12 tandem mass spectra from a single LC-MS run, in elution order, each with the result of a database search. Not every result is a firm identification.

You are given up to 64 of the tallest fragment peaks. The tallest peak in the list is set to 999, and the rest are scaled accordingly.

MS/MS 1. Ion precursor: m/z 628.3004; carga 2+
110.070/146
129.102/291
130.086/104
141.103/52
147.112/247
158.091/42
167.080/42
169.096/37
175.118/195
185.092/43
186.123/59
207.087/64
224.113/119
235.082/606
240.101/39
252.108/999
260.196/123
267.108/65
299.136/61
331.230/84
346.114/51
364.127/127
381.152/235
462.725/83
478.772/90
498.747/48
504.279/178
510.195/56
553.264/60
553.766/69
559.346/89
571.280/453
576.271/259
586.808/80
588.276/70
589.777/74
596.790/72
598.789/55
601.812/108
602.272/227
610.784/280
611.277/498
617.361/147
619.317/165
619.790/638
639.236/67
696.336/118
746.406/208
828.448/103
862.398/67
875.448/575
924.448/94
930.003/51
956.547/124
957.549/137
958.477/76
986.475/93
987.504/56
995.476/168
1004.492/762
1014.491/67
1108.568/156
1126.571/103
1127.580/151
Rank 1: NHEEEIS(fo)TLR
Confidence: 0.55
Not ruled out: NHEEEIST(fo)LR (confidence 0.30)
Positional isomers that this scan does not fully resolve.
Organism: Homo sapiens
Annotated peaks under the best match: 110.070 immonium H; 158.091 y1-NH3; 175.118 y1; 224.113 a2; 235.082 b2-NH3; 252.108 b2; 267.108 int(HE); 364.127 b3-NH3; 381.152 b3; 504.279 y4; 510.195 b4; 571.280 y9^2+; 617.361 y5; 619.790 parent-NH3^2+; 639.236 b5; 746.406 y6; 875.448 y7; 986.475 y8-H2O; 1004.492 y8

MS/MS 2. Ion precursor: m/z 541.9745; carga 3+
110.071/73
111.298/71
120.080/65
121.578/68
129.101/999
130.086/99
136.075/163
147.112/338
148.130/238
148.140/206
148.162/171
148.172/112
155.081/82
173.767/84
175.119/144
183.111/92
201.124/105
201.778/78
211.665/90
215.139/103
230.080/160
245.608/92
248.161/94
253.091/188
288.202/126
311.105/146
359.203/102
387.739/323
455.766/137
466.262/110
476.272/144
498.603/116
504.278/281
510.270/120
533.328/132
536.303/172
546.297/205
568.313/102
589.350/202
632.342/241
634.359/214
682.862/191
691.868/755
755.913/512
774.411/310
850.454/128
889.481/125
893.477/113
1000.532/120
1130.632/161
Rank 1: IKDHIQN(deam)GKLDLTK
Confidence: 0.98
Chemical formula: C71H122N20O23 | Intensity explained: 59% | Backbone bonds with an ion: 10 of 13 | Organism: Homo sapiens
Annotated peaks: 110.071 immonium H; 129.101 y1-H2O; 130.086 y1-NH3; 147.112 y1; 215.139 int(LT); 248.161 y2; 253.091 int(DH); 359.203 b6-H2O^2+; 387.739 y7^2+; 476.272 y4; 504.278 y13^3+; 536.303 parent-NH3^3+; 589.350 y5; 632.342 b11^2+; 634.359 y11^2+; 682.862 y12-H2O^2+; 691.868 y12^2+; 755.913 y13^2+; 850.454 b7; 1000.532 y9-NH3; 1130.632 y10

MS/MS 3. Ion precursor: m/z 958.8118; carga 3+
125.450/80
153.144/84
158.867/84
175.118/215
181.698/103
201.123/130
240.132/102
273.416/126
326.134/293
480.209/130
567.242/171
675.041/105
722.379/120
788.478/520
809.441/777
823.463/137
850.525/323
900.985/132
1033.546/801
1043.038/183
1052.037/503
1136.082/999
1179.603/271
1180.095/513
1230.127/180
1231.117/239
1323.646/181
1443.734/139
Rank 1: EVDATSPAPSTSSTVKTEGAEATPGAQKR isolated at M+1
Confidence: 0.60
Annotated peaks: 175.118 y1; 201.123 a2; 326.134 b3-H2O; 722.379 y14^2+; 1043.038 y21-H2O^2+; 1052.037 y21^2+; 1136.082 y23^2+; 1179.603 y24^2+; 1180.095 y24^2+ isotope; 1230.127 y25^2+; 1443.734 y14

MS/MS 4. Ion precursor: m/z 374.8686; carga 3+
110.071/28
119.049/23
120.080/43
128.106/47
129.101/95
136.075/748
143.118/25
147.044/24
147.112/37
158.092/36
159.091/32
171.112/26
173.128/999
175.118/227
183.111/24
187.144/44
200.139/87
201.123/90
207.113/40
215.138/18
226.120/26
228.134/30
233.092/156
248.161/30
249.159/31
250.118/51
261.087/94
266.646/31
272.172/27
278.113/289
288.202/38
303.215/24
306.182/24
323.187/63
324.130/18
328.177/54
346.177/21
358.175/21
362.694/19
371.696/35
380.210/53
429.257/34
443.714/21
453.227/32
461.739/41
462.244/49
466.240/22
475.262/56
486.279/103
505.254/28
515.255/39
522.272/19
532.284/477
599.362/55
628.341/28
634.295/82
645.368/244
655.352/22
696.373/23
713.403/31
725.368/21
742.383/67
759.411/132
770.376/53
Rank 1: SLYNLGGS(fo)KR
Confidence: 0.85
Chemical formula: C48H79N15O16 | Intensity explained: 72% | Backbone bonds with an ion: 7 of 9 | Organism: Homo sapiens
Annotated peaks: 136.075 immonium Y; 143.118 int(LG-CO); 158.092 y1-NH3; 171.112 int(LG); 173.128 a2; 175.118 y1; 183.111 b2-H2O; 200.139 int(NL-CO); 201.123 b2; 228.134 int(NL); 250.118 int(YN-CO); 266.646 y5^2+; 278.113 int(YN); 303.215 y2; 323.187 y6^2+; 346.177 b3-H2O; 371.696 y7-NH3^2+; 380.210 y7^2+; 453.227 y8-NH3^2+; 461.739 y8^2+; 475.262 y4; 515.255 y5-NH3; 532.284 y5; 628.341 y6-NH3; 645.368 y6; 742.383 y7-NH3; 759.411 y7

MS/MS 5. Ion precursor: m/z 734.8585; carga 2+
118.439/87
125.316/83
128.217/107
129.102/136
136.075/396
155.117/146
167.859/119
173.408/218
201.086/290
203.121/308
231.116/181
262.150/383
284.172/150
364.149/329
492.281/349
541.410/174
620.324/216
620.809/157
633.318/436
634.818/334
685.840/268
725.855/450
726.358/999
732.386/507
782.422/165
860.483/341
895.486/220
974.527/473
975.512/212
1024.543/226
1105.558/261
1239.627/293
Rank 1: EAYMNKVELESR
Confidence: 0.99
Chemical formula: C62H101N17O22S | Intensity explained: 47% | Backbone bonds with an ion: 7 of 11 | Organism: Homo sapiens
Annotated peaks: 136.075 immonium Y; 201.086 b2; 262.150 y2; 364.149 b3; 633.318 y5; 634.818 y10^2+; 725.855 parent-H2O^2+; 732.386 y6; 860.483 y7; 974.527 y8; 1105.558 y9

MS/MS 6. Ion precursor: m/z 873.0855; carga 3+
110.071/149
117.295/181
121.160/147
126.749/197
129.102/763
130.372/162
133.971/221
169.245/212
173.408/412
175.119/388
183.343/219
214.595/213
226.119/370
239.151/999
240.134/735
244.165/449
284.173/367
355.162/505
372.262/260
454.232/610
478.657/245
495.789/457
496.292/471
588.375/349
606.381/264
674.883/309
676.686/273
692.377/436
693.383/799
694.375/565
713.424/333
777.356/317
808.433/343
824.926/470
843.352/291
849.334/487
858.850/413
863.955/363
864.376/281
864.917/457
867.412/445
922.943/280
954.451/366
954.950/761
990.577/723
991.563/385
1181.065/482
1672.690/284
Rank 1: QKPQEVPQEN(deam)GM(ox)EDPSISFSKPK
Confidence: 0.75
Annotated peaks: 129.102 y1-H2O; 239.151 b2-H2O; 240.134 b2-NH3; 244.165 y2; 355.162 int(PQE); 372.262 y3; 454.232 int(PQEV); 495.789 y9^2+; 496.292 y9^2+ isotope; 692.377 b6-H2O; 693.383 y6; 777.356 y14^2+; 867.412 parent-NH3^3+; 954.451 y17^2+; 954.950 y17^2+ isotope; 990.577 y9; 1181.065 y21^2+

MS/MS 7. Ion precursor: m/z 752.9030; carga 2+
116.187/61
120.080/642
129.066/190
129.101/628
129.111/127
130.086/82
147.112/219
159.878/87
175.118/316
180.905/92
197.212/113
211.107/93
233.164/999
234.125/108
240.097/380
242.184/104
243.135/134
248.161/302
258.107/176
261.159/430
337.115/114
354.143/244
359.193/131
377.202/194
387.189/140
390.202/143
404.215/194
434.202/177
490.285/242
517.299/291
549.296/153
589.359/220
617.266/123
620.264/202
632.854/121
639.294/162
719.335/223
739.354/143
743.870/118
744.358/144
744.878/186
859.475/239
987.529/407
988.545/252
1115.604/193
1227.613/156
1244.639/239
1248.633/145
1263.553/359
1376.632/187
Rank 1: FLEQQNK(fo)VLETK
Confidence: 0.90
Chemical formula: C67H109N17O22 | Intensity explained: 57% | Backbone bonds with an ion: 9 of 11
Annotated peaks: 120.080 immonium F; 129.101 y1-H2O; 130.086 y1-NH3; 147.112 y1; 233.164 a2; 240.097 int(EQ-H2O); 243.135 int(LE); 248.161 y2; 258.107 int(EQ); 261.159 b2; 359.193 y3-H2O; 377.202 y3; 390.202 b3; 490.285 y4; 549.296 y9-H2O^2+; 589.359 y5; 859.475 y7; 987.529 y8; 1115.604 y9; 1227.613 y10-NH3; 1244.639 y10

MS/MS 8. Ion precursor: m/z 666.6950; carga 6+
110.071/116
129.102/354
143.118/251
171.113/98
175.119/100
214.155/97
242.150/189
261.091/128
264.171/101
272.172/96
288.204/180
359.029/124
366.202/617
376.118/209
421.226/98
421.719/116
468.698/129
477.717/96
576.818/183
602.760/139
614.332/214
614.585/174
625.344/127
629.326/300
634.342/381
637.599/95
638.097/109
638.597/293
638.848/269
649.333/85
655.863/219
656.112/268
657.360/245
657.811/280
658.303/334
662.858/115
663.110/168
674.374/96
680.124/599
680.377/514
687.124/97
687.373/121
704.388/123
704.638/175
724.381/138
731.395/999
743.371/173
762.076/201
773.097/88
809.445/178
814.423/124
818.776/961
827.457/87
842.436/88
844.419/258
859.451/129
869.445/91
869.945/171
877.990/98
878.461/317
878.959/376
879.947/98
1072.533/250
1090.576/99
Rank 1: GLLVDRPSETKTEEQGIPRPLHPPPPPPVQPPQHPR isolated at M+1
Confidence: 0.25
Not ruled out: GLLVDRPSETKTEEQ(deam)GIPRPLHPPPPPPVQPPQHPR (confidence 0.05); GLLVDR(cit)PSETKTEEQGIPRPLHPPPPPPVQPPQHPR (confidence 0.05)
Annotated peaks under the best match: 110.071 immonium H; 143.118 a2; 171.113 b2; 175.119 y1; 272.172 y2; 366.202 y6^2+; 421.719 y7-NH3^2+; 576.818 y10^2+; 625.344 y11^2+; 634.342 y5; 731.395 y6; 773.097 b21^3+; 818.776 b22^3+; 842.436 b15^2+; 859.451 y7

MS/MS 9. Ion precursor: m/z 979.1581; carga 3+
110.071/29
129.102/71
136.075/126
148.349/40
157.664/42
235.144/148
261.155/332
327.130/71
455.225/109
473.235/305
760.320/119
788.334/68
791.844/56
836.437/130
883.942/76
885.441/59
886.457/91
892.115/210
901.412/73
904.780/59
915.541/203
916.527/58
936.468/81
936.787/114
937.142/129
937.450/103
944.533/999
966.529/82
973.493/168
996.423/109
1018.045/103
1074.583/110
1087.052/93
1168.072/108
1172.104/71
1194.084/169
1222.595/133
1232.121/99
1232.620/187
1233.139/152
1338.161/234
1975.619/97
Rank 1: YVDSEGHLYTVPIREQGNIYKPN(deam)NK
Confidence: 0.90
Chemical formula: C131H199N35O42 | Intensity explained: 42% | Backbone bonds with an ion: 6 of 24 | Organism: Homo sapiens
Annotated peaks: 110.071 immonium H; 129.102 y1-H2O; 136.075 immonium Y; 235.144 a2; 261.155 y2; 327.130 int(PN(deam)N); 455.225 y4-H2O; 473.235 y4; 788.334 b7; 836.437 y14^2+; 901.412 b8; 973.493 parent-NH3^3+; 1018.045 y17^2+; 1074.583 y18^2+; 1168.072 b20^2+; 1232.121 b21^2+; 1232.620 b21^2+ isotope; 1338.161 b23^2+

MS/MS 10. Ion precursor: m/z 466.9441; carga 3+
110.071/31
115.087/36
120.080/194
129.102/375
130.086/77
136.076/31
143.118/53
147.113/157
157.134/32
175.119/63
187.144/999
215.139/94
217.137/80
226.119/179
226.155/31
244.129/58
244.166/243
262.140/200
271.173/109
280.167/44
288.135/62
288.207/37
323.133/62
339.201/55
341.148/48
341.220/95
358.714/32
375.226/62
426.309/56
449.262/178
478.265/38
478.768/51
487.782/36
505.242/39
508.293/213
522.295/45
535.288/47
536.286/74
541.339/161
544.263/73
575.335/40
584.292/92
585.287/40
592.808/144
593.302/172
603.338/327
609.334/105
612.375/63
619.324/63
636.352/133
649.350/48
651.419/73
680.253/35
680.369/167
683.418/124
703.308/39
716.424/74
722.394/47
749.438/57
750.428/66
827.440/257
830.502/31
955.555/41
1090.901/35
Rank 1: K(me3)MFPGLAAPSLPK
Confidence: 0.65
Annotated peaks: 120.080 immonium F; 129.102 y1-H2O; 130.086 y1-NH3; 147.113 y1; 226.155 y2-H2O; 244.166 y2; 271.173 y5^2+; 358.714 b6^2+; 449.262 b3; 541.339 y5; 603.338 b5; 612.375 y6; 683.418 y7; 716.424 b6; 955.555 b9

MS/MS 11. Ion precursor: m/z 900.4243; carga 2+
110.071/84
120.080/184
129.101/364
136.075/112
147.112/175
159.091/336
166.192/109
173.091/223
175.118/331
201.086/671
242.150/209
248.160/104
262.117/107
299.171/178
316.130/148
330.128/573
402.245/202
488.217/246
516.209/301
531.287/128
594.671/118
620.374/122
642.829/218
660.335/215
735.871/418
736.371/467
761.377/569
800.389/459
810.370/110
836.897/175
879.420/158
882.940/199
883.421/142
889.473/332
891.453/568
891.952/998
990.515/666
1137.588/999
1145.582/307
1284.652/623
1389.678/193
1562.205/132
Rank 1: AEEWFFTKTEELNR
Confidence: 0.90
Chemical formula: C82H118N20O26 | Intensity explained: 62% | Backbone bonds with an ion: 11 of 13 | Organism: Homo sapiens
Annotated peaks: 120.080 immonium F; 159.091 immonium W; 173.091 a2; 175.118 y1; 201.086 b2; 316.130 int(EW); 330.128 b3; 402.245 y3; 516.209 b4; 531.287 y4; 642.829 y10^2+; 660.335 y5; 735.871 y11^2+; 736.371 y11^2+ isotope; 761.377 y6; 800.389 y12^2+; 889.473 y7; 990.515 y8; 1137.588 y9; 1284.652 y10

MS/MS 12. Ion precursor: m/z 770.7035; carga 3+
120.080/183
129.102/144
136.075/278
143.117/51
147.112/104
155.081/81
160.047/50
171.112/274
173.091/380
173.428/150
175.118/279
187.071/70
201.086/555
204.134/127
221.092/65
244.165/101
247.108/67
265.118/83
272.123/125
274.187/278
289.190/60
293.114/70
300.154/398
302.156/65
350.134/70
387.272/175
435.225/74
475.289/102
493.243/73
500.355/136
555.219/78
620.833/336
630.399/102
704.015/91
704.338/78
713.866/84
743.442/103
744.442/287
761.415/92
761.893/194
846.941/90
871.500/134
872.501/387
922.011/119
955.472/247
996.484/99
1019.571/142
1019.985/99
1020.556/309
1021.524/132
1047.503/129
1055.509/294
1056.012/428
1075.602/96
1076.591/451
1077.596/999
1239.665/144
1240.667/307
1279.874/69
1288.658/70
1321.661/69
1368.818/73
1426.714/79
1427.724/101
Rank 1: AEAESMYQIKYEELQSLAGK + a sodium ion in place of a proton (+21.982 Da) (site open)
Confidence: 0.40
Annotated peaks: 129.102 y1-H2O; 136.075 immonium Y; 147.112 y1; 173.091 a2; 201.086 b2; 204.134 y2; 272.123 b3; 475.289 y5; 955.472 y16^2+; 996.484 y9; 1019.985 y17^2+; 1055.509 y18^2+; 1056.012 y18^2+ isotope

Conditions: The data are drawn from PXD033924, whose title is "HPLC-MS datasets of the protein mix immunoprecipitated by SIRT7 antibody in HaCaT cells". The sample derives from Homo sapiens. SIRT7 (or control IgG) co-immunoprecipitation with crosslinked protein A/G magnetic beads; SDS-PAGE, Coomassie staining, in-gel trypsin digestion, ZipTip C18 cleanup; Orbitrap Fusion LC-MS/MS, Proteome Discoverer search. Experimental condition: strain: HaCaT; material: keratinocyte cell lysate; medium: DMEM with 10% fetal bovine serum. The proteins had been digested by trypsin. The instrument in this experiment was Orbitrap Fusion; ions were fragmented by HCD.